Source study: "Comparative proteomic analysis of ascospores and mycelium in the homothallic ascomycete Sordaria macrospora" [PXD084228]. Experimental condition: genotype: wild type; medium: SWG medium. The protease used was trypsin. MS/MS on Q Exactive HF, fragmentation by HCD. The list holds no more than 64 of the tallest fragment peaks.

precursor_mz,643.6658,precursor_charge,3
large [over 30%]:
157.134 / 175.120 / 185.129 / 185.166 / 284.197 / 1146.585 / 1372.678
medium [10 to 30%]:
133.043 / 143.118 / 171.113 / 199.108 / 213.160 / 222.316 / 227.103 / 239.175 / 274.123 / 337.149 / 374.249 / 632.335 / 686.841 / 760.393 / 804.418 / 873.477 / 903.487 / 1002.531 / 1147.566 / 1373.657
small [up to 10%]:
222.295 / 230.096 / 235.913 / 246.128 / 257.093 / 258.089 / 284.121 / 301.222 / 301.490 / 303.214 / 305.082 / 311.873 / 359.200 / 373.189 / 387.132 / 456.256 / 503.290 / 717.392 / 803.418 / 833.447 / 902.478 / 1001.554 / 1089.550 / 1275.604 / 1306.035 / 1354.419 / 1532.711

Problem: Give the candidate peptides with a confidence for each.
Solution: IAVIC[Carbamidomethyl]PEGSELQEEAKR (confident)

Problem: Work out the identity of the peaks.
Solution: 133.04 -> Imm-C(cam); 143.12 -> AV-CO internal; 157.13 -> a2; 171.11 -> AV internal; 175.12 -> y1; 185.13 -> b2; 185.17 -> VI-CO internal; 199.11 -> PE-CO internal; 213.16 -> VI internal; 227.10 -> PE internal; 230.10 -> C[Carbamidomethyl]P-CO internal; 246.13 -> IC[Carbamidomethyl]-CO internal; 258.09 -> C[Carbamidomethyl]P internal; 274.12 -> IC[Carbamidomethyl] internal; 284.20 -> b3; 303.21 -> y2; 373.19 -> VIC[Carbamidomethyl] internal; 374.25 -> y3; 387.13 -> C[Carbamidomethyl]PE internal; 503.29 -> y4; 632.34 -> y5; 686.84 -> y12++; 760.39 -> y6; 873.48 -> y7; 1002.53 -> y8; 1089.55 -> y9; 1146.59 -> y10; 1275.60 -> y11; 1372.68 -> y12; 1532.71 -> y13

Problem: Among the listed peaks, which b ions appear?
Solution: b2 and b3.

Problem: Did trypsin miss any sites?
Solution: Yes: after K16 (1 in all).